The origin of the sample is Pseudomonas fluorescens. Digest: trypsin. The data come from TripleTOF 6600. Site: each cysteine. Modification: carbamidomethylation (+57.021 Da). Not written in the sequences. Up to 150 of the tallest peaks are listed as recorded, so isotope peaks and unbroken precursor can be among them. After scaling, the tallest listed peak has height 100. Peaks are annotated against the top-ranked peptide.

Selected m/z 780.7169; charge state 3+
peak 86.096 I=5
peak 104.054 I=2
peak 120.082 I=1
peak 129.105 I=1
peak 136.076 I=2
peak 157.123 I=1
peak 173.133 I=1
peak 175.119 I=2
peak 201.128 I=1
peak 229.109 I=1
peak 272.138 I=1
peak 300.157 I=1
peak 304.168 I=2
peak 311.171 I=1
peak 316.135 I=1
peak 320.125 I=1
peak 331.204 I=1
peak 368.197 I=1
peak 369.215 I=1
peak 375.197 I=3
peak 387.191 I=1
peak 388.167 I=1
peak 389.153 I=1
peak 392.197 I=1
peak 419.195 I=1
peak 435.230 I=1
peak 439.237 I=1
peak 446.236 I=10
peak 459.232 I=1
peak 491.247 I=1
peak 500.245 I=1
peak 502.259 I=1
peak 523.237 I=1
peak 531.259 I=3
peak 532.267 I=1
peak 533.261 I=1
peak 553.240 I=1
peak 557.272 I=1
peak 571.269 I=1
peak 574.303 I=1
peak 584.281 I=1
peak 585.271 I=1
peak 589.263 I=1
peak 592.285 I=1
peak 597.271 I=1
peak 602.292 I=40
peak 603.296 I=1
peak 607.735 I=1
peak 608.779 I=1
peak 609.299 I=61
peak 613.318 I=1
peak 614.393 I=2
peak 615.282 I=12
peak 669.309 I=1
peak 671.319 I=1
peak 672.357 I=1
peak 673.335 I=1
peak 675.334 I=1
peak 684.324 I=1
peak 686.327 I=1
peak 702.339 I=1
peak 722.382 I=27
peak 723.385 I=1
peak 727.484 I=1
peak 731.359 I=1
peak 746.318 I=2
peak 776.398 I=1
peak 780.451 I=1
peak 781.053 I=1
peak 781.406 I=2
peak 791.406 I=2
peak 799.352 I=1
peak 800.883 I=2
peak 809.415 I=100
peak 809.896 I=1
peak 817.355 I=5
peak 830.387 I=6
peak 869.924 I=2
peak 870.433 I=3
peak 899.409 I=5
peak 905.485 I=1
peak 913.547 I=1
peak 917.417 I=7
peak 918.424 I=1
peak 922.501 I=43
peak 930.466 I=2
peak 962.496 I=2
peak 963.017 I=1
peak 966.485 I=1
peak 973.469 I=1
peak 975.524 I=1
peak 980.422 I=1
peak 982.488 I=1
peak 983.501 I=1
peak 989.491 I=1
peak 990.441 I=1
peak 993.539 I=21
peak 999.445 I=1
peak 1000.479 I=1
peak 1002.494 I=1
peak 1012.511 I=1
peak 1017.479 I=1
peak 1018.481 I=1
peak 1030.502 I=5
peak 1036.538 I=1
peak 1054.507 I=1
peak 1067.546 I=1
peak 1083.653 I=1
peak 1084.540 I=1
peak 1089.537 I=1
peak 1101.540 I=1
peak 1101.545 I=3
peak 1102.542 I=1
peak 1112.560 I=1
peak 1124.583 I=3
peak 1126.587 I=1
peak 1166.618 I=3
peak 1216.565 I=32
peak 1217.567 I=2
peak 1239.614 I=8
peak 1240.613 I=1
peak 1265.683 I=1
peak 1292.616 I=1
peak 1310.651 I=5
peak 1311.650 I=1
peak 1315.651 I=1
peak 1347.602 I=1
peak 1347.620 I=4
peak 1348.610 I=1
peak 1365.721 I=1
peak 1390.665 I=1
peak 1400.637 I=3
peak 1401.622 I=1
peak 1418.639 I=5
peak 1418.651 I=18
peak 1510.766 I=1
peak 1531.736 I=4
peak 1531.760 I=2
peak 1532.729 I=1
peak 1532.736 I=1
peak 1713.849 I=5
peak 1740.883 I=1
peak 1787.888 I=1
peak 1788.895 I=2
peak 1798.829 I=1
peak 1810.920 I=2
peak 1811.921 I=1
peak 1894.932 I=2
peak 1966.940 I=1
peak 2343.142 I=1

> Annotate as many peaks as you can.
809.415 -> y7+, 609.299 -> y5+, 922.501 -> y8+, 602.292 -> b5+, 1216.565 -> b11+, 722.382 -> y6+, 993.539 -> y9+, 615.282 -> internal-PMSIAD, 446.236 -> y4+, 1239.614 -> y11+, 917.417 -> b8+, 830.387 -> b7+, 1030.502 -> b9+, 1310.651 -> y12+, 86.096 -> L/I immonium, 1418.639 -> b13+, 1713.849 -> b16-H2O+, 899.409 -> b8-H2O+, 1347.620 -> b12+, 1531.736 -> b14+, 1124.583 -> y10+, 531.259 -> b4+, 1101.545 -> b10+, 870.433 -> y16++ isotope, 375.197 -> y3+, 1400.637 -> b13-H2O+, 1217.567 -> b11+ isotope, 175.119 -> y1+, 791.406 -> y7-H2O+, 800.883 -> b15-H2O++, 304.168 -> y2+, 104.054 -> M immonium, 1894.932 -> b17+, 869.924 -> y16++, 136.076 -> Y immonium, 574.303 -> a5+, 809.896 -> b15++, 1012.511 -> b9-H2O+, 585.271 -> b5-NH3+, 603.296 -> b5+ isotope, 723.385 -> y6+ isotope, 918.424 -> b8+ isotope, 532.267 -> b4+ isotope, 584.281 -> b5-H2O+, 1102.542 -> b10+ isotope, 1532.736 -> b14+ isotope, 905.485 -> y8-NH3+, 975.524 -> y9-H2O+, 1292.616 -> y12-H2O+, 316.135 -> internal-PMS, 387.191 -> internal-SIAD, 608.779 -> b11++, 1510.766 -> y14+, 1311.650 -> y12+ isotope, 1240.613 -> y11+ isotope, 1401.622 -> b13-NH3+, 1532.729 -> b14+ isotope, 368.197 -> b3+, 300.157 -> internal-IAD

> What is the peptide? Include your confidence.
(-17.03)-QKQYAPMSIADMALSLYAAER
Estimated confidence: near certain, 99%